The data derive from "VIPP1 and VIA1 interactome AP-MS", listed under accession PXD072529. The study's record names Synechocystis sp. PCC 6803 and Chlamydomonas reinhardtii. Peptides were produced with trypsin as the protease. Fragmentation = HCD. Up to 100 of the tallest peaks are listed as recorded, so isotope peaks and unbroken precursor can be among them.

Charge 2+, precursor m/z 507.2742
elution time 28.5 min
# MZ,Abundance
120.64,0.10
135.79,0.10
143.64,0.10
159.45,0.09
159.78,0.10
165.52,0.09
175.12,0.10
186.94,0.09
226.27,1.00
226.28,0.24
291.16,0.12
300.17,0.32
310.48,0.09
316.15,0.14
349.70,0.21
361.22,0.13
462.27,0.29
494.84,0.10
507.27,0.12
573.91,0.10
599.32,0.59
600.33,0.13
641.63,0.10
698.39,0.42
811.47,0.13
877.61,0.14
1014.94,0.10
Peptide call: SDIVHTVSR
Match confidence: 99%
Mods: none
Calculated mass: 1012.5302 Da
Backbone bonds with an ion: 6 of 8
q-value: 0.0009
Species: Chlamydomonas reinhardtii
Measured neutral mass: 1012.534 Da
Residues whose order the peaks leave open: S1-D2, V7-S8
Ion assignments:
  175.12 y1
  291.16 y5-H2O^2
  300.17 y5^2
  316.15 b3
  349.70 y6^2
  361.22 y3
  462.27 y4
  507.27 precursor^2
  599.32 y5
  600.33 y5 13C
  698.39 y6
  811.47 y7